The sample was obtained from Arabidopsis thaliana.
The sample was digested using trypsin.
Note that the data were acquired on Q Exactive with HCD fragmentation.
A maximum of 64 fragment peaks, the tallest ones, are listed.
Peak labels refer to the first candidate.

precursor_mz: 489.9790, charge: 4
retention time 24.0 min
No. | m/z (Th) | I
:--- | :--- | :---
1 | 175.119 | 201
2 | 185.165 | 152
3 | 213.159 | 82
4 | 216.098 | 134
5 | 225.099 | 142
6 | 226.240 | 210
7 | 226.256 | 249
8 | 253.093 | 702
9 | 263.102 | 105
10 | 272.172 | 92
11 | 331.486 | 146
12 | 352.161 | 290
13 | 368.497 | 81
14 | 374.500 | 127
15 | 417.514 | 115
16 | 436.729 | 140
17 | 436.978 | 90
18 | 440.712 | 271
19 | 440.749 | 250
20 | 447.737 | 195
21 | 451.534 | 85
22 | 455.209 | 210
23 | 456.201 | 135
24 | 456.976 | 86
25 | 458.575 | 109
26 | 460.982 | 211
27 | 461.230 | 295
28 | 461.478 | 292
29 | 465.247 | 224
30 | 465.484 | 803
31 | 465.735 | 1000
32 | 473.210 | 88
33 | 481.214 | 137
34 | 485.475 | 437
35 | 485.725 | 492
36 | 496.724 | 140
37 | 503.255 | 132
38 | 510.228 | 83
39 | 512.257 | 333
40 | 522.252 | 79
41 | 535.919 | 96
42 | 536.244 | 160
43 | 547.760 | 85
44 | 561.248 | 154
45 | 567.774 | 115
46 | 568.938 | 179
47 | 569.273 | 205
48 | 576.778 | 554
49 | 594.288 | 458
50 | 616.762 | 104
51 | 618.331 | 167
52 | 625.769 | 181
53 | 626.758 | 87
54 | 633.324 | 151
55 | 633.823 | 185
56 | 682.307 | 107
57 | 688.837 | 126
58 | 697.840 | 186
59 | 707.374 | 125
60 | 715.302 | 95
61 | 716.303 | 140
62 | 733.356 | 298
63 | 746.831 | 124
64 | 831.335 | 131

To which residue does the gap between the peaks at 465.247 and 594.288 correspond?
Observed 129.041, residue mass 129.043, matched to glutamate (E).

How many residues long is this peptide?
The peptide is 15 residues long.

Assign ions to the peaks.
175.12 -> y1, 185.17 -> int VI-28, 213.16 -> int VI, 225.10 -> a2, 253.09 -> b2, 331.49 -> y7^3, 352.16 -> b3, 374.50 -> y8^3, 417.51 -> y9^3, 447.74 -> y7-98^2, 455.21 -> y10^3, 465.25 -> b4, 465.48 -> p-98^4, 465.74 -> p-98^4 13C, 473.21 -> y4-98, 485.48 -> p-18^4, 485.73 -> p-17^4, 496.72 -> y7^2, 512.26 -> y8-98^2, 535.92 -> y12^3, 561.25 -> y8^2, 568.94 -> y13^3, 569.27 -> y13^3 13C, 576.78 -> y9-98^2, 594.29 -> b5, 616.76 -> y9-18^2, 625.77 -> y9^2, 633.32 -> y10-98^2, 633.82 -> y10-98^2 13C, 682.31 -> y10^2, 697.84 -> y11-98^2, 707.37 -> b6, 746.83 -> y11^2

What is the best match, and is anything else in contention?
* DHVIELEEHRKS[Phospho]NDR - very strong, 99%

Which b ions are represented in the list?
b2, b3, b4, b5 and b6.